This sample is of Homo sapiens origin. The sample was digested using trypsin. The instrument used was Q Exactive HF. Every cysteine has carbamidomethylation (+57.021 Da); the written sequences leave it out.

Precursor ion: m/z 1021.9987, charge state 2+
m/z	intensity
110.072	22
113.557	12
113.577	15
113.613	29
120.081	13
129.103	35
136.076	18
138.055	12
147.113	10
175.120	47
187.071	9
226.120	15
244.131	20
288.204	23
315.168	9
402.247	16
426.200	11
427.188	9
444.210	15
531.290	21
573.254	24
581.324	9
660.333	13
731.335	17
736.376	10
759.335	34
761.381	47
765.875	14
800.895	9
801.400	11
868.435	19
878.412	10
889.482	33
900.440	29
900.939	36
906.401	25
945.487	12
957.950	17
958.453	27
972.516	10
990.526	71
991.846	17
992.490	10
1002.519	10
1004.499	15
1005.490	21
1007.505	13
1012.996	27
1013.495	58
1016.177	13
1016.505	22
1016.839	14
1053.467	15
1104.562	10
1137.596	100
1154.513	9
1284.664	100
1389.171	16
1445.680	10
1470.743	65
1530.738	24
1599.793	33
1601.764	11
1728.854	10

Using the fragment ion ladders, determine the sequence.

Charge 2+ and m/z 1021.9987 put the neutral mass of the precursor at 2041.983 Da.

The y ladder begins at 19.018 (water plus a proton) and is read from the C-terminus:
y1 175.120: +156.102 = R
y3 402.247: +227.127 = a mass that would fit A + R, or L/I + N, or Q + V
y4 531.290: +129.043 = E
y5 660.333: +129.043 = E
y6 761.381: +101.048 = T
y7 889.482: +128.101 = K
y8 990.526: +101.044 = T
y9 1137.596: +147.070 = F
y10 1284.664: +147.068 = F
y11 1470.743: +186.079 = W
y12 1599.793: +129.050 = E
Delta mass, final y ion to intact peptide (MH+): 443.20 = an open gap

b fragments, read from the N-terminus, starting with one proton (1.007):
b2 244.131: +243.124 = a mass that would fit D + K, or R + S
b3 315.168: +71.037 = A
b4 444.210: +129.042 = E
b5 573.254: +129.044 = E
b6 759.335: +186.081 = W
b7 906.401: +147.066 = F
b8 1053.467: +147.066 = F
b9 1154.513: +101.046 = T

What the steps support is [243.124 Da]AEEWFFTKTEE[227.127 Da]R; they leave the rest open.

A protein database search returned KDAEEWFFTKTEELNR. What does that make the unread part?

243.124 = KD (calculated 243.122)
227.127 = LN (calculated 227.127)
Calculated mass 2041.975 Da; observed 2041.983 Da.

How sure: firm
Identified fragments: 175.12 = y1; 402.25 = y3; 531.29 = y4; 660.33 = y5; 761.38 = y6; 889.48 = y7; 990.53 = y8; 1137.60 = y9; 1284.66 = y10; 1470.74 = y11; 1599.79 = y12; 900.44 = y14^2+; 957.95 = y15^2+; 244.13 = b2; 315.17 = b3; 444.21 = b4; 573.25 = b5; 759.34 = b6; 906.40 = b7; 1053.47 = b8; 1154.51 = b9; 972.52 = y8-18; 226.12 = b2-18; 426.20 = b4-18; 427.19 = b4-17; 731.34 = a6; 878.41 = a7; 1013.00 = precursor-18^2+; 1013.50 = precursor-17^2+; 187.07 = int. DA; 120.08 = immonium F; 900.94 = y14^2+ iso1; 958.45 = y15^2+ iso1